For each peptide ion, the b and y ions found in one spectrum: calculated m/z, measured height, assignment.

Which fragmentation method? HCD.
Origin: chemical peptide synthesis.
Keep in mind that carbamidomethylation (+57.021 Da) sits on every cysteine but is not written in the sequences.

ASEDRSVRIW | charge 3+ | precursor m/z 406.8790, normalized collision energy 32
mz:159.076; i:4; id:b_2
mz:205.097; i:11; id:y_1
mz:318.181; i:3; id:y_2
mz:408.746; i:20; id:y_6^2
mz:451.228; i:4; id:b_8^2
mz:466.259; i:27; id:y_7^2
mz:474.282; i:4; id:y_3
mz:530.780; i:31; id:y_8^2
mz:573.351; i:3; id:y_4
mz:574.296; i:100; id:y_9^2
mz:660.383; i:9; id:y_5

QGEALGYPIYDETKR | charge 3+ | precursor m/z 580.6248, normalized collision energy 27
mz:175.119; i:4; id:y_1
mz:186.087; i:4; id:b_2
mz:315.130; i:4; id:b_3
mz:386.167; i:2; id:b_4
mz:404.262; i:2; id:y_3
mz:406.201; i:7; id:y_6^2
mz:462.743; i:1; id:y_7^2
mz:511.269; i:100; id:y_8^2
mz:533.304; i:7; id:y_4
mz:556.273; i:3; id:b_6
mz:592.801; i:13; id:y_9^2
mz:621.312; i:58; id:y_10^2
mz:648.331; i:13; id:y_5
mz:677.854; i:21; id:y_11^2
mz:713.372; i:9; id:y_12^2
mz:719.336; i:5; id:b_7
mz:777.894; i:4; id:y_13^2
mz:783.378; i:1; id:b_14^2
mz:806.404; i:6; id:y_14^2
mz:811.394; i:35; id:y_6
mz:816.389; i:21; id:b_8
mz:924.479; i:23; id:y_7
mz:1021.531; i:22; id:y_8
mz:1241.616; i:2; id:y_10

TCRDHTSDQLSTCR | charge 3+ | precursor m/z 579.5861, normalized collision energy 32
mz:175.119; i:7; id:y_1
mz:262.086; i:3; id:b_2
mz:335.150; i:5; id:y_2
mz:335.640; i:26; id:b_5^2
mz:386.164; i:33; id:b_6^2
mz:418.187; i:3; id:b_3
mz:429.680; i:14; id:b_7^2
mz:436.197; i:17; id:y_3
mz:487.193; i:65; id:b_8^2
mz:523.229; i:100; id:y_4
mz:533.214; i:17; id:b_4
mz:551.223; i:57; id:b_9^2
mz:607.765; i:13; id:b_10^2
mz:636.313; i:57; id:y_5
mz:651.281; i:4; id:b_11^2
mz:670.273; i:30; id:b_5
mz:738.336; i:6; id:y_12^2
mz:764.372; i:37; id:y_6
mz:771.320; i:3; id:b_6
mz:818.352; i:5; id:y_13^2
mz:858.352; i:1; id:b_7
mz:879.399; i:27; id:y_7
mz:966.431; i:36; id:y_8
mz:973.379; i:15; id:b_8
mz:1067.479; i:8; id:y_9
mz:1101.438; i:5; id:b_9

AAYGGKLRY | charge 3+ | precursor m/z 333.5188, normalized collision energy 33
mz:143.081; i:9; id:b_2
mz:182.081; i:4; id:y_1
mz:290.184; i:3; id:y_4^2
mz:318.695; i:9; id:y_5^2
mz:338.182; i:7; id:y_2
mz:347.206; i:31; id:y_6^2
mz:428.737; i:11; id:y_7^2
mz:451.266; i:35; id:y_3
mz:579.361; i:7; id:y_4
mz:636.383; i:22; id:y_5
mz:693.404; i:100; id:y_6
mz:856.468; i:4; id:y_7

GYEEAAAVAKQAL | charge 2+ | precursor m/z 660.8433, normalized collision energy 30
mz:132.102; i:64; id:y_1
mz:203.139; i:57; id:y_2
mz:221.092; i:99; id:b_2
mz:331.198; i:24; id:y_3
mz:350.135; i:50; id:b_3
mz:459.293; i:71; id:y_4
mz:479.177; i:35; id:b_4
mz:530.330; i:100; id:y_5
mz:550.214; i:28; id:b_5
mz:621.251; i:31; id:b_6
mz:629.398; i:62; id:y_6
mz:632.333; i:9; id:y_12^2
mz:692.289; i:40; id:b_7
mz:700.435; i:80; id:y_7
mz:771.472; i:67; id:y_8
mz:791.357; i:30; id:b_8
mz:842.509; i:42; id:y_9
mz:862.394; i:21; id:b_9
mz:971.552; i:23; id:y_10
mz:990.489; i:9; id:b_10
mz:1100.595; i:13; id:y_11
mz:1118.548; i:26; id:b_11
mz:1189.585; i:11; id:b_12